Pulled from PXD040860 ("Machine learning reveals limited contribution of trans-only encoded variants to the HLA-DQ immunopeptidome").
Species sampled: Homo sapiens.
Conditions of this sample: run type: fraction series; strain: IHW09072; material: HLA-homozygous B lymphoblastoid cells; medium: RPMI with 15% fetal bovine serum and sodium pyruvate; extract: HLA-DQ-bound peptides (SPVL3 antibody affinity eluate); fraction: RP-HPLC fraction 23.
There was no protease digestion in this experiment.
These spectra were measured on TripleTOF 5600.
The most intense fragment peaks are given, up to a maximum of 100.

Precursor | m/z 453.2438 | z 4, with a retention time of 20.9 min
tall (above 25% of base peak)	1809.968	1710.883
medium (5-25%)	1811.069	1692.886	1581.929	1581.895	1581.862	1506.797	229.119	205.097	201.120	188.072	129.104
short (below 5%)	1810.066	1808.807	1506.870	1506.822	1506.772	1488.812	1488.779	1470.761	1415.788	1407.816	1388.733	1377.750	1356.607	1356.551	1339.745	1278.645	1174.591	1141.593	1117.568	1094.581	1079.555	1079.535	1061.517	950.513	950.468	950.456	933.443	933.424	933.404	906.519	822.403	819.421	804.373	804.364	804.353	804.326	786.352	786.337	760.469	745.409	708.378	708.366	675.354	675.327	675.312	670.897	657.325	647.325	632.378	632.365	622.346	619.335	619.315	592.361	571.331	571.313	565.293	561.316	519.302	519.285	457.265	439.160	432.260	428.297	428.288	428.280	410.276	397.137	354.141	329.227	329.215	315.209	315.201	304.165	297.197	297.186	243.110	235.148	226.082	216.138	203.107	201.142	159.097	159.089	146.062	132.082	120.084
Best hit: VENQFREFKLSKVW [99%]
Modifications: none; Formula: C85H128N22O22; Error: -6.2 ppm; Explained intensity: 52%; Bond coverage: 9 of 13; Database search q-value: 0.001; Protein: Transferrin receptor protein 1 (TFRC, P02786); Position in protein: 169-182; Taxon: Homo sapiens; Observed mass: 1808.946 Da; Residues the ladder does not order: N3-Q4, F5-F8
Annotation: {"159.089": "imm(W)", "201.120": "a2", "205.097": "y1", "229.119": "b2", "304.165": "y2", "315.201": "int(SKV)", "329.215": "int(KLS)", "428.288": "int(LSKV)", "432.260": "y3", "519.285": "y4", "561.316": "int(REFK)", "632.378": "y5", "760.469": "y6", "1339.745": "y10", "1488.812": "b12-H2O", "1506.797": "b12", "1581.862": "y12", "1692.886": "y13-H2O", "1710.883": "y13", "1809.968": "p"}